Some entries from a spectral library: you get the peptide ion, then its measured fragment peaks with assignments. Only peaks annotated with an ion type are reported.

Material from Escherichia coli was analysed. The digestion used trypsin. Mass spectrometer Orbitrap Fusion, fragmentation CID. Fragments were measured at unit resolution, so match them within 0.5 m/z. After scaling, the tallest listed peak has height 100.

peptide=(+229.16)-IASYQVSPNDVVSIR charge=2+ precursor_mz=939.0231
```
- 343.31[24] "b1"
- 414.25[24] "b2"
- 501.30[23] "b3"
- 573.29[87] "y5"
- 664.30[31] "b4"
- 792.40[83] "b5"
- 891.45[100] "b6"
- 899.46[31] "y8"
- 978.45[32] "b7"
- 986.51[84] "y9"
- 1085.51[36] "y10"
- 1213.62[18] "y11"
- 1304.67[52] "b10"
```
Confidence: near certain, 99%

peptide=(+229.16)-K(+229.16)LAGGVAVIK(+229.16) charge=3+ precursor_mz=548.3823
```
- 376.28[37] "y1"
- 377.28[6] "y1+i"
- 386.19[16] "b3(2+)"
- 443.35[31] "b5(2+)"
- 489.57[75] "y2"
- 492.80[53] "b6(2+)"
- 528.42[100] "b7(2+)"
- 577.96[54] "b8(2+)"
- 588.54[34] "y3"
- 634.51[23] "b9(2+)"
- 642.48[12] "y4-NH3"
- 659.46[41] "y4"
- 660.51[7] "y4+i"
- 815.51[6] "y6"
- 872.57[12] "y7"
- 1056.65[5] "y9"
```
Confidence: near certain, 98%